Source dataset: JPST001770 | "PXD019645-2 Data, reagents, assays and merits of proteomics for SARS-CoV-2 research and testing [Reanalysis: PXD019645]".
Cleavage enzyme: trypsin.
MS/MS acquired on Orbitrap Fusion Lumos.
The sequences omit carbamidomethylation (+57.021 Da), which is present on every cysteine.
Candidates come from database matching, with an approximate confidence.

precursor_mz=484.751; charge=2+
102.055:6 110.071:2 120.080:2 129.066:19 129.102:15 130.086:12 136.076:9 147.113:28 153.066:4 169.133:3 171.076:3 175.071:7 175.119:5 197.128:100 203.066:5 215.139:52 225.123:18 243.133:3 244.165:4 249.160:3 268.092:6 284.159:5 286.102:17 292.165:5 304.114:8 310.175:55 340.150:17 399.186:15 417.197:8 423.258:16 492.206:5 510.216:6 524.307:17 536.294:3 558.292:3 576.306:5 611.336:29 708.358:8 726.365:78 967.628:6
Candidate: EIDSTLYK
Certainty: 99%
Mods: none; Chemical formula: C43H69N9O16; Monoisotopic mass: 967.4862 Da; Explained intensity: 67%; Neutral mass: 967.487 Da; Residues the ladder does not order: E1-I2
Fragment annotation: {"y1+": 147.113, "y2+": 310.175, "y3+": 423.258, "y4+": 524.307, "y5+": 611.336, "y6+": 726.365, "b2+": 243.133, "y1-H2O+": 129.102, "y1-NH3+": 130.086, "y2-H2O+": 292.165, "y6-H2O+": 708.358, "b2-H2O+": 225.123, "b3-H2O+": 340.150, "a1+": 102.055, "a2+": 215.139, "DS-CO internal": 175.071, "DS internal": 203.066, "DST-H2O internal": 286.102, "DST internal": 304.114, "IDST internal": 417.197, "immonium Y": 136.076}